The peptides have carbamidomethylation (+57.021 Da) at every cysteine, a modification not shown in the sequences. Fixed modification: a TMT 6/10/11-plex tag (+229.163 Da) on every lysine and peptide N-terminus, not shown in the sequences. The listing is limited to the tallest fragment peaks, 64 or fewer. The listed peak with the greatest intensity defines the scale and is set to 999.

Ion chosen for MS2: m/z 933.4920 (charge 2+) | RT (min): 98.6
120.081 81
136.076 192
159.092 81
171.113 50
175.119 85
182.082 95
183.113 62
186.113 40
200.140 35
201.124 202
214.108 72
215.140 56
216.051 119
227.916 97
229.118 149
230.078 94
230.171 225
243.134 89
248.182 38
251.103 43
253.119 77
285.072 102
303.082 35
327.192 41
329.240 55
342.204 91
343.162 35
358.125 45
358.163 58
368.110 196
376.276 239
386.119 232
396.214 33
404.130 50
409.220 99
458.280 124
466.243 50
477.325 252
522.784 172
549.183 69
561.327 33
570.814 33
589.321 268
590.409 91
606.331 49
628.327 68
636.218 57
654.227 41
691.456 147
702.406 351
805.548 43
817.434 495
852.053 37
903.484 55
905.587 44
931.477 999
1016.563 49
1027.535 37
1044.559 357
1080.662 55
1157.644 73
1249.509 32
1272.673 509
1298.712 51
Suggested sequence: VEMLDNLLDIEVAY - confident
Formula: C81[13C]4H137N16[15N]O27S
Calculated mass: 1864.9695 Da
Precursor error: -0.0 ppm
Matched intensity: 61%
Bond coverage: 11 of 13
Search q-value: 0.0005
Protein's organism: Homo sapiens
Measured neutral mass: 1864.969 Da
Order not fixed by the main ion series: I10-V12
What each peak is: 931.477 is b_6, 1272.673 is b_9, 817.434 is b_5, 1044.559 is b_7, 702.406 is b_4, 589.321 is b_3, 230.171 is cleaved tag, 201.124 is int. LD-CO, 136.076 is imm. Y, 229.118 is int. LD, 458.280 is b_2, 182.082 is y_1, 230.078 is int. DN, 342.204 is int. LLD, 243.134 is int. IE, 253.119 is y_2, 1157.644 is b_8, 358.163 is int. DIE, 215.140 is int. IE-CO, 329.240 is b_1, 903.484 is a_6, 171.113 is int. VA, 1016.563 is a_7, 1027.535 is b_7-NH3, 343.162 is int. LDN, 561.327 is a_3

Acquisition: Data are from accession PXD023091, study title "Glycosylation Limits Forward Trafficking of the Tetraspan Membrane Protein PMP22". Origin (species): Homo sapiens. The sample: strain: HEK293; material: cell lysate; treatment: anti-myc co-immunoprecipitation (PMP22 bait); extract: anti-myc immunoprecipitate; method: TMT 6-plex, MudPIT LC-MS/MS. Enzyme: trypsin. Peptide fragmentation: HCD.